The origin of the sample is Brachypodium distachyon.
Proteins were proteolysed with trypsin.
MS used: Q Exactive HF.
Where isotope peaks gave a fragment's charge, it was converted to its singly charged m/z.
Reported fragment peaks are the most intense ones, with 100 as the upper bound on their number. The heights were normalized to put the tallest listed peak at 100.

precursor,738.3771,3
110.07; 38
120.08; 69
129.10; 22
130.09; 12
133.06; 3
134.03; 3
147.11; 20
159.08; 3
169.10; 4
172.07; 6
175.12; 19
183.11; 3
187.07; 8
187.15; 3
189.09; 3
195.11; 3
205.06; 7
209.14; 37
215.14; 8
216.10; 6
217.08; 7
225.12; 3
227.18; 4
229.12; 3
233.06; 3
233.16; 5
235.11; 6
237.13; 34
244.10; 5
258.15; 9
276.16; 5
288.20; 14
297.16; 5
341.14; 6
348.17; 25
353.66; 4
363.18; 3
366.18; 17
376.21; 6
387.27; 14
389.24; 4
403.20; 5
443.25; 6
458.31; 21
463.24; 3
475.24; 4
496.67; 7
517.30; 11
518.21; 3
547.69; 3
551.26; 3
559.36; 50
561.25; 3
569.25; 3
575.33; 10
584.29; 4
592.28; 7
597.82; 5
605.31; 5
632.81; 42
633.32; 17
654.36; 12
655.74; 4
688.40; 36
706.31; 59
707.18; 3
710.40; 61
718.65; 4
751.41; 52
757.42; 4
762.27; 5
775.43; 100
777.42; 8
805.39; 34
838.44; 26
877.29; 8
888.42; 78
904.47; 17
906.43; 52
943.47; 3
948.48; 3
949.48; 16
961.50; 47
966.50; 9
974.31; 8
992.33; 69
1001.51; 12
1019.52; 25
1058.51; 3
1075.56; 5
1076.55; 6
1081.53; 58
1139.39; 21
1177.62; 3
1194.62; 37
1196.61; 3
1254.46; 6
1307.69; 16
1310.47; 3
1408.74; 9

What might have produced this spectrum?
{"HVEPENVTLLDQSPHQLEK": 0.99}

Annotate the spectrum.
  147.11 y1
  276.16 y2
  389.24 y3
  517.30 y4
  654.36 y5
  751.41 y6
  376.21 y6 2+
  838.44 y7
  966.50 y8
  1081.53 y9
  1194.62 y10
  597.82 y10 2+
  1307.69 y11
  1408.74 y12
  237.13 b2
  366.18 b3
  463.24 b4
  592.28 b5
  706.31 b6
  353.66 b6 2+
  805.39 b7
  403.20 b7 2+
  906.43 b8
  1019.52 b9
  129.10 y1-H2O
  130.09 y1-NH3
  258.15 y2-H2O
  948.48 y8-H2O
  949.48 y8-NH3
  475.24 y8-NH3 2+
  348.17 b3-H2O
  888.42 b8-H2O
  1001.51 b9-H2O
  209.14 a2
  187.15 int(TL-CO)
  215.14 int(TL)
  216.10 int(QS)
  227.18 int(LL)
  229.12 int(VE)
  244.10 int(EN)
  341.14 int(PEN)
  363.18 int(PHQ)
  443.25 int(TLLD)
  605.31 int(PHQLE)
  110.07 imm. H

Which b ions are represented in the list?
b2, b3, b4, b5, b6, b7, b8 and b9.

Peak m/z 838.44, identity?
What appears at m/z 838.44 is y7, namely the last 7 residues (SPHQLEK), charge 1+.

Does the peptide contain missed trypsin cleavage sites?
No site was missed.

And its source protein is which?
MPBQ/MBSQ family SAM-binding methyltransferase profile domain-containing protein (LOC100837610, I1IGE7), residues 144 to 162.